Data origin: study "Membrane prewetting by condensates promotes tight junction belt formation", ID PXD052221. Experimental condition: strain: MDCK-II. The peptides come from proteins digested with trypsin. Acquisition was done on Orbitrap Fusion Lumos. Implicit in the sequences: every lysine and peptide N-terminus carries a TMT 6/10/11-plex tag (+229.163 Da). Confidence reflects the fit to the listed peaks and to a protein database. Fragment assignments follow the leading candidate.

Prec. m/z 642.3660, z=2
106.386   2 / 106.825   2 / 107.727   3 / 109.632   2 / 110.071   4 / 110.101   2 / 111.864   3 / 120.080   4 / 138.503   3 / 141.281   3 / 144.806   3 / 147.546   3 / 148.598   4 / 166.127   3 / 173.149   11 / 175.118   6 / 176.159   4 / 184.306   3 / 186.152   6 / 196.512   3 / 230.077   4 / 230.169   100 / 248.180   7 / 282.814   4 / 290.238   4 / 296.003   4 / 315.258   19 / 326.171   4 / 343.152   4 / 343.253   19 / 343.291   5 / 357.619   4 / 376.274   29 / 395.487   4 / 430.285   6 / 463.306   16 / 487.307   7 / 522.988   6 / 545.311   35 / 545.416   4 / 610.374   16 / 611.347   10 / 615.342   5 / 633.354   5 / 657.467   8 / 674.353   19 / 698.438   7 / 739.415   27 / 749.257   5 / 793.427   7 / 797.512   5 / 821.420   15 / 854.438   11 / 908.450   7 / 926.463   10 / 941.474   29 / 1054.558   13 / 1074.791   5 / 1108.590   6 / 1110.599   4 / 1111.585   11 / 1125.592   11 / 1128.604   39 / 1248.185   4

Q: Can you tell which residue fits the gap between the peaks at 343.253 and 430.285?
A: With a residue mass of 87.032, serine (S) matches the gap of 87.032.

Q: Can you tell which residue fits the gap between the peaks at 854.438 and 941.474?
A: Taking the difference yields 87.036, in agreement with serine (S), residue mass 87.032.

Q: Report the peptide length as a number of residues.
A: Its length is 7 residues.

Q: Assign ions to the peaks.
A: 120.08 = immonium F, 230.17 = intact tag, 315.26 = a1+, 343.25 = b1+, 376.27 = y1+, 430.29 = b2+, 463.31 = y2+, 545.31 = b3+, 610.37 = y3+, 633.35 = precursor-H2O++, 674.35 = b4+, 739.42 = y4+, 793.43 = a5+, 821.42 = b5+, 854.44 = y5+, 908.45 = b6+, 941.47 = y6+

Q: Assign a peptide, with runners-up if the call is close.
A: LSDEFSK, very strong

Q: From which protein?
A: Phosphatidylinositol 3-kinase C2 domain-containing subunit gamma (PIK3C2G, A0A8C0TFH2), residues 865 to 871 (other genes whose proteins hold it: 1).

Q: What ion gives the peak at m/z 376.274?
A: The ion y1+ gives the peak at m/z 376.274; it corresponds to the last residue (K), charge 1+.

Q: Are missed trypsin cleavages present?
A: No missed cleavages.